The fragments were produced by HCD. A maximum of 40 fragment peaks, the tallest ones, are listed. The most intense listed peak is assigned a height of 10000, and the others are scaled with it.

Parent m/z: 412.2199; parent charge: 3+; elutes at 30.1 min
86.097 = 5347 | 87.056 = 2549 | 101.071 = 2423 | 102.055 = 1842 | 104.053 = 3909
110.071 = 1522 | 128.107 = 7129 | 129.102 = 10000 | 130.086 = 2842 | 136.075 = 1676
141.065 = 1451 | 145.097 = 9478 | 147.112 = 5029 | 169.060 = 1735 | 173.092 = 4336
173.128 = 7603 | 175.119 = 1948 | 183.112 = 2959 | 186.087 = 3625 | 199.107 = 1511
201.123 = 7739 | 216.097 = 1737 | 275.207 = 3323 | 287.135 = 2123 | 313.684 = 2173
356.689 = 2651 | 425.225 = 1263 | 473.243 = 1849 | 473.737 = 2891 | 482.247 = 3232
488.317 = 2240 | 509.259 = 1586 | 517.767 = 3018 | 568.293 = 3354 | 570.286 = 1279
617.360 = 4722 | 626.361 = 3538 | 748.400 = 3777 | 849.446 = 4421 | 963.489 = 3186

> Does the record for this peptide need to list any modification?
None to report.

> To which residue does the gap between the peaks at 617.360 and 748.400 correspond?
The observed gap, 131.040, agrees with the residue mass of methionine (M), 131.040.

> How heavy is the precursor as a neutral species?
Multiplying (m/z − 1.00728) by 3 gives a neutral mass of 1233.638 Da.

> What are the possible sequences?
VTANTMENVKK
P(correct): 0.99

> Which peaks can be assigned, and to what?
87.056 [N immonium] | 102.055 [E immonium] | 104.053 [M immonium] | 129.102 [y1-H2O] | 130.086 [y1-NH3] | 145.097 [int(TA-CO)] | 147.112 [y1] | 173.092 [int(TA)] | 173.128 [a2] | 183.112 [b2-H2O] | 186.087 [int(AN)] | 201.123 [b2] | 216.097 [int(NT)] | 275.207 [y2] | 287.135 [int(TAN)] | 425.225 [y7^2] | 473.243 [y8-H2O^2] | 473.737 [y8-NH3^2] | 482.247 [y8^2] | 488.317 [y4] | 509.259 [y9-NH3^2] | 517.767 [y9^2] | 568.293 [y10^2] | 617.360 [y5] | 748.400 [y6] | 849.446 [y7] | 963.489 [y8]

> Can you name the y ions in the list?
y1, y2, y4, y5, y6, y7, y8, y9 and y10.

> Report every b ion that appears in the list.
b2.